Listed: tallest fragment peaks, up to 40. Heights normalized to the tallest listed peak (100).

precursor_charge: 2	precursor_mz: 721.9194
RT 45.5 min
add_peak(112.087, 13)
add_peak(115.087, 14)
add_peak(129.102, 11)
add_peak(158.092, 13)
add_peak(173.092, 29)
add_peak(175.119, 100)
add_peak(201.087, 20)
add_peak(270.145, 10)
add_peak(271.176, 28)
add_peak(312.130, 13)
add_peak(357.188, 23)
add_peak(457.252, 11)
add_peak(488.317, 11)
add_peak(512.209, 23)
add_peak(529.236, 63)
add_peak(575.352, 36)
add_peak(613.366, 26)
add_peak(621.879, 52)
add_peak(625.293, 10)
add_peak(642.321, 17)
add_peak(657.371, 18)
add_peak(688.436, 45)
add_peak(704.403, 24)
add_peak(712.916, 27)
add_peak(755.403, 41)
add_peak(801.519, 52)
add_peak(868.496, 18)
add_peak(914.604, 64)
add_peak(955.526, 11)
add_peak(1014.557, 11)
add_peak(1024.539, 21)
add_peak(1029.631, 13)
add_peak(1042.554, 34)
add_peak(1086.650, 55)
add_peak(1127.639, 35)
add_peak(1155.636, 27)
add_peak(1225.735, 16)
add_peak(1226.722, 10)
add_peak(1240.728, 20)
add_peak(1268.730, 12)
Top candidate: AERGDILLSSLIR (firm, 99%)
Modified residues: none; Molecular formula: C62H111N19O20; Theoretical neutral mass: 1441.8253 Da; Precursor error: -0.7 ppm; Explained intensity: 90%; Measured neutral mass: 1441.824 Da; Stretches of unproven order: A1-E2
Labelled peaks:
175.119	y1
488.317	y4
575.352	y5
688.436	y6
801.519	y7
914.604	y8
1029.631	y9
1086.650	y10
621.879	y11++
201.087	b2
357.188	b3
529.236	b5
642.321	b6
755.403	b7
868.496	b8
955.526	b9
1042.554	b10
1155.636	b11
1268.730	b12
158.092	y1-NH3
271.176	y2-NH3
1225.735	y11-NH3
613.366	y11-NH3++
512.209	b5-NH3
625.293	b6-NH3
1024.539	b10-H2O
173.092	a2
1014.557	a10
1127.639	a11
1240.728	a12
712.916	precursor-H2O++
112.087	immonium R-NH3

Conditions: Conditions of this sample: run type: standard. Ions fragmented via HCD. No biological sample was used; the peptides were synthesised.